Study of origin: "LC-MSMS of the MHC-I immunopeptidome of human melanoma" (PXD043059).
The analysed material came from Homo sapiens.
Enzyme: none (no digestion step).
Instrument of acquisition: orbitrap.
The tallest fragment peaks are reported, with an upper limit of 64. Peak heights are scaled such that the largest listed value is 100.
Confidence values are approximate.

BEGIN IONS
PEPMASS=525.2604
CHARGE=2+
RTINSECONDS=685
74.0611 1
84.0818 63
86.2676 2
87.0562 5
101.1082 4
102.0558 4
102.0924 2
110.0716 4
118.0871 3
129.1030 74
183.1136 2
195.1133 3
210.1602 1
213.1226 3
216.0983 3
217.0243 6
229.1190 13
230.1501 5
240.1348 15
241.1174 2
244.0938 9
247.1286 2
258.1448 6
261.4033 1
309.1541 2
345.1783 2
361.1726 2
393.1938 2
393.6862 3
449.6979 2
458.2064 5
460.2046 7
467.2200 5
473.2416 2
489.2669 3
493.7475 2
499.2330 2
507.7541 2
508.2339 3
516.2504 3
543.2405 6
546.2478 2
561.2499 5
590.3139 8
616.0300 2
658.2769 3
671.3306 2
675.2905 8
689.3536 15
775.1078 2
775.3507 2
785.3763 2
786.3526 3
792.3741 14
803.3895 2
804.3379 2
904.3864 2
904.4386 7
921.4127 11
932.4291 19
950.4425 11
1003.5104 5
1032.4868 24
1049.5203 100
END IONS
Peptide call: KESDTKNEV
How sure: 99%
Alternative assignments: nothing close
Modifications: none; Chemical formula: C42H72N12O19; Theoretical neutral mass: 1048.5037 Da; Bonds covered: 8 of 8; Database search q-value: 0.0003; Observed mass: 1048.506 Da
Fragment ions: immonium T = 74.0611; immonium K-NH3 = 84.0818; immonium N = 87.0562; a1 = 101.1082; immonium E = 102.0558; y1 = 118.0871; y2-H2O = 229.1190; a2 = 230.1501; b2-H2O = 240.1348; b2-NH3 = 241.1174; y2 = 247.1286; b2 = 258.1448; b3 = 345.1783; y3 = 361.1726; b7-H2O^2+ = 393.1938; b7-NH3^2+ = 393.6862; b8-NH3^2+ = 458.2064; b4 = 460.2046; y4 = 489.2669; precursor-H2O^2+ = 516.2504; b5-H2O = 543.2405; b5 = 561.2499; y5 = 590.3139; b6-H2O = 671.3306; b6 = 689.3536; y7-NH3 = 775.3507; b7-H2O = 785.3763; y7 = 792.3741; b7 = 803.3895; y8-NH3 = 904.3864; a8 = 904.4386; y8 = 921.4127; b8 = 932.4291